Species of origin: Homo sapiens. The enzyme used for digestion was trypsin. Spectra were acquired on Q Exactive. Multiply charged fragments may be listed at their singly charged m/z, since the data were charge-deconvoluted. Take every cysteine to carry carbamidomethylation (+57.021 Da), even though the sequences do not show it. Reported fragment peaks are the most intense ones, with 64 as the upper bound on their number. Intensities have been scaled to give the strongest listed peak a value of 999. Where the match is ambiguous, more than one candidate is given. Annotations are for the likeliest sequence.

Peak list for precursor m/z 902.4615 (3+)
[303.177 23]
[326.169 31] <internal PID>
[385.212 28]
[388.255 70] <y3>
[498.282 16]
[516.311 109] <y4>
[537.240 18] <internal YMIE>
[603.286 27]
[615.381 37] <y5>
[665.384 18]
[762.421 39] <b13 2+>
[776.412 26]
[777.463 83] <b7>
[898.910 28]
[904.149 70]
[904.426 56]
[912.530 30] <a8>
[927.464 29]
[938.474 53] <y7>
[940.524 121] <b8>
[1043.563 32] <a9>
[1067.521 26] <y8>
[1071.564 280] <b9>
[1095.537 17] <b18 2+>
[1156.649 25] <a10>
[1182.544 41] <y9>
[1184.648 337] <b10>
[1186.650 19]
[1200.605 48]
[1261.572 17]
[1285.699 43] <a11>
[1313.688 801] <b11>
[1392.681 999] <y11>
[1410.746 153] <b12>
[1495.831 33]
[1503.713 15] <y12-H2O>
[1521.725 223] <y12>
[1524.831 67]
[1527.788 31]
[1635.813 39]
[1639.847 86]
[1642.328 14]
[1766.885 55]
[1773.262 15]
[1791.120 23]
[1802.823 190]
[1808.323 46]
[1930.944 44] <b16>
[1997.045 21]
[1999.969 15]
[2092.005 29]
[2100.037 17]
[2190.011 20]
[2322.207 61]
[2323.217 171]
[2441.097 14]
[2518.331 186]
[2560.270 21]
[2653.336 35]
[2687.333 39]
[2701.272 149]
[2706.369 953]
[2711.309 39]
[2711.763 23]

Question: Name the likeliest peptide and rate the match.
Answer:
- KHGLEVIYMIEPIDEYCVQQLK - 99%

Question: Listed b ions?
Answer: b7, b8, b9, b10, b11, b12, b13, b16 and b18.

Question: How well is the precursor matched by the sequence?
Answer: The m/z calculates to 902.4608, so the error is +0.8 ppm.

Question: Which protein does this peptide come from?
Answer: Heat shock protein HSP 90-alpha (HSP90AA1, P07900), residues 513 to 534.

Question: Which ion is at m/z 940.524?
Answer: The peak at m/z 940.524 belongs to b8, i.e. the first 8 residues (KHGLEVIY), charge 1+.